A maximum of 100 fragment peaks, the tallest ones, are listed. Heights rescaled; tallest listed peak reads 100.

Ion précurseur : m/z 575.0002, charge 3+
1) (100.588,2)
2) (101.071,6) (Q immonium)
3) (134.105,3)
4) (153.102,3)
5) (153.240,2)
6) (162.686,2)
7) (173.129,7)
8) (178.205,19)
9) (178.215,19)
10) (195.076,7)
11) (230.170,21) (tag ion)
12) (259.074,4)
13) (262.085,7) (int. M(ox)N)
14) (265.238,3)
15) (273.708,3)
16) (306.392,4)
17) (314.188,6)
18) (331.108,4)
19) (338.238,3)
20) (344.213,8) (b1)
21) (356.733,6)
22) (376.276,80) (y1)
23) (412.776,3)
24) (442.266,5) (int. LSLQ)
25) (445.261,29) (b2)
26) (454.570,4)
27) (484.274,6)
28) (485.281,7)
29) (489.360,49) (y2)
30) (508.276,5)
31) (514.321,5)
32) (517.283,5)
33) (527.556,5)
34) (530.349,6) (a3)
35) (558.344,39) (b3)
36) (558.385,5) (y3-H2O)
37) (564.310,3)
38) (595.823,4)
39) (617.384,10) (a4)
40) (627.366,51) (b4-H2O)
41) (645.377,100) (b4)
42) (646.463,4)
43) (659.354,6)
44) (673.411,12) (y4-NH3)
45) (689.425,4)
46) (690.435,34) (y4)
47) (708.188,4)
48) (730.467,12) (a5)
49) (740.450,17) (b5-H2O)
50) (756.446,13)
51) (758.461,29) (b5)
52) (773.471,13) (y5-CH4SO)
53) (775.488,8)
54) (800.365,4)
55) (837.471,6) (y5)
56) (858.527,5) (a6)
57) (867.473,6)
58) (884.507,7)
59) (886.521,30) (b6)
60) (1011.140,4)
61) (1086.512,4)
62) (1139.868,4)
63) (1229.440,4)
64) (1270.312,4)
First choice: (tmt)-NTLSLQM(ox)NSLK(tmt)
Confidence in the match: firm
Modified residues: a TMT 6/10/11-plex tag on the N-terminus, oxidation on M7 and a TMT 6/10/11-plex tag on K11
Elemental formula: C68[13C]8H133N17[15N]2O23S
Precursor mass error: +2.1 ppm
Bond coverage: 9 of 10
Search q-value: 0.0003

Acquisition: This sample is of Felis catus origin. The protease here was trypsin. Acquisition was done on Orbitrap Fusion Lumos.